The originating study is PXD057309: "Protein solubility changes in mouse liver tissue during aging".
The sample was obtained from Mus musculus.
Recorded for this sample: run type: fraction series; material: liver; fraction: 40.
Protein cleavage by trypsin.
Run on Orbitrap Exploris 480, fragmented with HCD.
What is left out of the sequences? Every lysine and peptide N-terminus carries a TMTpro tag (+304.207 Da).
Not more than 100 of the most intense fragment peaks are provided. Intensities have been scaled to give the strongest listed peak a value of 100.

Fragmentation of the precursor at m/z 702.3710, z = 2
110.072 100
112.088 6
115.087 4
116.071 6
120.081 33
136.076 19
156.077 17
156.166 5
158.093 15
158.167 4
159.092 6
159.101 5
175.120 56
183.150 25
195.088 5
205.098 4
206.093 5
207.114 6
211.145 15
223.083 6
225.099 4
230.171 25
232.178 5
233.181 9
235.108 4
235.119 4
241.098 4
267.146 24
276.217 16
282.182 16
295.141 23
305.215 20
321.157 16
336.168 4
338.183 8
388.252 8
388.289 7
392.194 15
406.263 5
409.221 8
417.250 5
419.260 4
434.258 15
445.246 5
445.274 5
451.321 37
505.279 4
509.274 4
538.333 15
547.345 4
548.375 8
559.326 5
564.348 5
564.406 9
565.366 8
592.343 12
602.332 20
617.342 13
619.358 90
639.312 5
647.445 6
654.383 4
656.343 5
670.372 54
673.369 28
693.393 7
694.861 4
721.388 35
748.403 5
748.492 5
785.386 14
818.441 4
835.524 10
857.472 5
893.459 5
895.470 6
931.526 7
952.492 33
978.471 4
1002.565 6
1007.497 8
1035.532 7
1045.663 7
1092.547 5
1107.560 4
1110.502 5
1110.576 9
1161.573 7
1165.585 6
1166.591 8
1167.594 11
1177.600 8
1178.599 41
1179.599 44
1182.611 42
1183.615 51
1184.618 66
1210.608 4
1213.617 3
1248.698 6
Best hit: M(ox)GFEPLAYR (secure, 99%)
Chemical formula: C58[13C]7H99N13[15N]2O17S; Calculated mass: 1402.7240 Da; Error: +2.5 ppm; Bonds covered: 7 of 8; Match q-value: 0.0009; Precursor neutral mass: 1402.727 Da
What each peak is:
175.120 y1
338.183 y2
409.221 y3
619.358 y5
748.403 y6
895.470 y7
952.492 y8
509.274 b2
656.343 b3
785.386 b4
158.093 y1-NH3
321.157 y2-NH3
392.194 y3-NH3
505.279 y4-NH3
602.332 y5-NH3
445.274 b2-CH4SO
592.343 b3-CH4SO
721.388 b4-CH4SO
818.441 b5-CH4SO
931.526 b6-CH4SO
1002.565 b7-CH4SO
670.372 precursor-CH4SO^2
282.182 internal PLA
445.246 internal PLAY
112.088 immonium R-NH3
120.081 immonium F
136.076 immonium Y
305.215 whole tag